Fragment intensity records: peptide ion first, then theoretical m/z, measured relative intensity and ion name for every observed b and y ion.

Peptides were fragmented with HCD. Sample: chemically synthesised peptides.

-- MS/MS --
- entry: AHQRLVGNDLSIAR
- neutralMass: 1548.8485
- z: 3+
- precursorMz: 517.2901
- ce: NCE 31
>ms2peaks
991.507: 90 <b9>
944.516: 60 <y9>
876.480: 40 <b8>
845.448: 190 <y8>
788.426: 40 <y7>
762.437: 40 <b7>
739.913: 70 <y13(2+)>
705.415: 40 <b6>
674.383: 110 <y6>
671.383: 999 <y12(2+)>
607.354: 150 <y11(2+)>
606.347: 40 <b5>
596.315: 30 <b11(2+)>
559.356: 260 <y5>
552.799: 60 <b10(2+)>
496.257: 320 <b9(2+)>
493.263: 70 <b4>
446.272: 440 <y4>
438.744: 70 <b8(2+)>
381.722: 60 <b7(2+)>
359.240: 90 <y3>
353.211: 150 <b6(2+)>
337.162: 30 <b3>
303.677: 150 <b5(2+)>
247.135: 130 <b4(2+)>
246.156: 50 <y2>
209.103: 470 <b2>
175.119: 100 <y1>

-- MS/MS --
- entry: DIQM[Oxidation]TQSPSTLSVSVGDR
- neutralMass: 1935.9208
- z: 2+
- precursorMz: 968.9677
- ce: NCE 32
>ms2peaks
1580.758: 50 <y15>
1433.723: 280 <y14>
1332.675: 200 <y13>
1204.617: 619 <y12>
1117.585: 999 <y11>
1020.532: 70 <y10>
933.500: 80 <y9>
832.452: 110 <y8>
820.351: 70 <b7>
733.319: 20 <b6>
719.368: 290 <y7>
632.336: 90 <y6>
605.260: 70 <b5>
533.268: 350 <y5>
504.212: 160 <b4>
446.236: 70 <y4>
357.177: 240 <b3>
347.167: 190 <y3>
290.146: 20 <y2>
229.118: 90 <b2>
175.119: 140 <y1>

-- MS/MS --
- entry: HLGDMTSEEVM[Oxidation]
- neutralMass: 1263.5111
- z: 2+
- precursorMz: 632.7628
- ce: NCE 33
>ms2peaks
1099.472: 150 <b10>
1000.404: 450 <b9>
871.361: 180 <b8>
742.319: 60 <b7>
655.287: 100 <b6>
554.239: 80 <b5>
423.199: 80 <b4>
308.172: 10 <b3>
265.122: 350 <y2>
251.150: 120 <b2>
166.053: 999 <y1>

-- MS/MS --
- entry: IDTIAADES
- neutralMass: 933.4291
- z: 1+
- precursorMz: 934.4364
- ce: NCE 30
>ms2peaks
829.394: 40 <b8>
700.351: 50 <b7>
585.324: 50 <b6>
514.287: 120 <b5>
492.194: 70 <y5>
443.250: 90 <b4>
350.119: 60 <y3>
330.166: 999 <b3>
235.092: 50 <y2>
229.118: 270 <b2>

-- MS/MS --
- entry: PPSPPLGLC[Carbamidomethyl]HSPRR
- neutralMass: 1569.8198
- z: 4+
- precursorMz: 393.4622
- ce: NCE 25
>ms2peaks
688.864: 20 <y12(2+)>
646.356: 70 <b7>
645.348: 50 <y11(2+)>
596.822: 70 <y10(2+)>
589.334: 10 <b6>
548.296: 200 <y9(2+)>
491.754: 999 <y8(2+)>
476.250: 20 <b5>
463.243: 100 <y7(2+)>
430.568: 130 <y11(3+)>
406.701: 150 <y6(2+)>
398.217: 10 <y10(3+)>
379.198: 330 <b4>
328.172: 50 <y8(3+)>
326.686: 30 <y5(2+)>
309.164: 30 <y7(3+)>
282.145: 40 <b3>
175.119: 40 <y1>

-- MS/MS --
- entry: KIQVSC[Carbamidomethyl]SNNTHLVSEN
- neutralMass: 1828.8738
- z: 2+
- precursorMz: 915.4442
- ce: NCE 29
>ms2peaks
1460.643: 80 <y13>
1361.575: 110 <y12>
1269.600: 70 <b11>
1132.542: 100 <b10>
1114.512: 120 <y10>
851.397: 60 <y15(2+)>
849.417: 350 <b15(2+)>
784.896: 200 <b14(2+)>
741.380: 999 <b13(2+)>
698.347: 150 <y6>
691.846: 859 <b12(2+)>
635.304: 889 <b11(2+)>
561.288: 60 <y5>
469.313: 160 <b4>
448.204: 60 <y4>
370.245: 90 <b3>
349.135: 120 <y3>
242.186: 80 <b2>
133.061: 80 <y1>